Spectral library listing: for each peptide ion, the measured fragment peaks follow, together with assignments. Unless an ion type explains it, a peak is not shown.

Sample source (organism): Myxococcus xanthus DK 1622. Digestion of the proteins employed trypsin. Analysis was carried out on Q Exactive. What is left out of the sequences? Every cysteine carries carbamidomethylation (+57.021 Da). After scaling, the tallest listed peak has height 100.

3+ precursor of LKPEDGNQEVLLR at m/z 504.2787
500.355 -- 100.0 y(4)
401.287 -- 93.4 y(3)
175.119 -- 72.5 y(1)
629.399 -- 47.0 y(5)
288.203 -- 45.6 y(2)
242.187 -- 33.4 b(2)
513.194 -- 19.3 int(PEDGN)
342.130 -- 17.0 int(PED)
271.176 -- 14.5 y(2)-NH3
370.229 -- 12.0 y(6)-H2O(2+)
740.431 -- 11.1 y(6)-NH3
635.323 -- 10.2 y(11)(2+)
641.251 -- 10.1 int(PEDGNQ)
158.092 -- 9.5 y(1)-NH3
626.811 -- 9.5 y(11)-NH3(2+)
1043.541 -- 9.1 y(9)
399.150 -- 9.0 int(PEDG)
1172.583 -- 7.6 y(10)
611.385 -- 7.3 y(5)-H2O
Assignment confidence: 99%